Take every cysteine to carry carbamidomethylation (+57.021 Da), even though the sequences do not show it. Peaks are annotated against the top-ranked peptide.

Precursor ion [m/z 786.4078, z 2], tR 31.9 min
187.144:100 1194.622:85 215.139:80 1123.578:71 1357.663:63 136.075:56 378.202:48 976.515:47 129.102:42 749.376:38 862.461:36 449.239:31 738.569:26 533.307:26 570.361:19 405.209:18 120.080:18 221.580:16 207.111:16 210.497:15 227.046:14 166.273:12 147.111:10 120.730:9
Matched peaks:
187.144  a2
1194.622  y10
215.139  b2
1123.578  y9
1357.663  y11
136.075  imm(Y)
378.202  b3
976.515  y8
129.102  y1-H2O
749.376  y6
862.461  y7
449.239  b4
533.307  y4
120.080  imm(F)
147.111  y1
Top candidate: TLYAFNITDRTEK (prob. 99%)
Modifications: none; Error: +1.2 ppm; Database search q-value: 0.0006; Protein match: Ribulose bisphosphate carboxylase large chain, catalytic domain protein (HMP0721_2207, E6MJM2); Residues: 225-237; Stretches of unproven order: T1-L2, T8-D9, R10-E12

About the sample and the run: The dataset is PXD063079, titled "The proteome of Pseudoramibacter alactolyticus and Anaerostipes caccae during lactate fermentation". Species listed for the study: Anaerostipes caccae and Pseudoramibacter alactolyticus. Conditions of this sample: material: cells; time: mid-exponential phase. Digest: trypsin. Instrument: Q Exactive (fragmentation by HCD).